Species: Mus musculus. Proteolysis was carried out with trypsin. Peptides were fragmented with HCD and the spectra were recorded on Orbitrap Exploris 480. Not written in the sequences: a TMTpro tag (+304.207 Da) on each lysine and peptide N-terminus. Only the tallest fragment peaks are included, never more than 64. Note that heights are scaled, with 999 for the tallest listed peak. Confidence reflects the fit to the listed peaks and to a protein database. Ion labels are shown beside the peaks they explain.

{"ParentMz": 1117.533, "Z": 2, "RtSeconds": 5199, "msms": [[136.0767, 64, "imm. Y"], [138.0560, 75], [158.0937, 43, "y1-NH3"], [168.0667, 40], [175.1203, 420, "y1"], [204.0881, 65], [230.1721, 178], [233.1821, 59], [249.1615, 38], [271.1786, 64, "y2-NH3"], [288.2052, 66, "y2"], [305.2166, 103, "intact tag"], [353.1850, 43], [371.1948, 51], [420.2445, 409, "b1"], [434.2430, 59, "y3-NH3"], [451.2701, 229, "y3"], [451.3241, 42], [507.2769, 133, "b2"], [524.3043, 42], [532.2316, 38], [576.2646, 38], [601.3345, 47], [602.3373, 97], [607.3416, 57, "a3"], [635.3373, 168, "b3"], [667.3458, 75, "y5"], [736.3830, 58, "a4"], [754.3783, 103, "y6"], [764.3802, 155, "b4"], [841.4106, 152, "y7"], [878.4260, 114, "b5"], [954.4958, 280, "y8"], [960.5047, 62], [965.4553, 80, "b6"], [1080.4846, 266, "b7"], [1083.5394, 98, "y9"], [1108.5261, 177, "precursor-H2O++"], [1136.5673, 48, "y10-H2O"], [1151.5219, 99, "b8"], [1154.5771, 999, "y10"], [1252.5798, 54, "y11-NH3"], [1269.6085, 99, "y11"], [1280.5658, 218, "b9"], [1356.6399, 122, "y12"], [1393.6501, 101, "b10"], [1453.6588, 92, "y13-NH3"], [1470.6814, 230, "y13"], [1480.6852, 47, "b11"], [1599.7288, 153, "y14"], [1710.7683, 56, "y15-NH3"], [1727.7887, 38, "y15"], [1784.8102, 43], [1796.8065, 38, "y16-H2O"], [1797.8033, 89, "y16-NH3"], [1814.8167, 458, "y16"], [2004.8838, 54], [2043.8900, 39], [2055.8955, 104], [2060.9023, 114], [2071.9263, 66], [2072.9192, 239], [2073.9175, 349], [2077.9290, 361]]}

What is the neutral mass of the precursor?
M = (m/z − 1.00728) × 2 = 2233.051 Da.

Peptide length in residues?
A total of 17 residues.

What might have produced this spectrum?
DSQENSDAELSSSEYIR (0.99)

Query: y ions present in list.
y1, y2, y3, y5, y6, y7, y8, y9, y10, y11, y12, y13, y14, y15 and y16.

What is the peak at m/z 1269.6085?
m/z 1269.6085 represents y11, namely the last 11 residues (DAELSSSEYIR), charge 1+.

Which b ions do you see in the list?
b1, b2, b3, b4, b5, b6, b7, b8, b9, b10 and b11.

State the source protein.
Chromosome alignment-maintaining phosphoprotein 1 (Champ1, Q8K327), residues 612 to 628.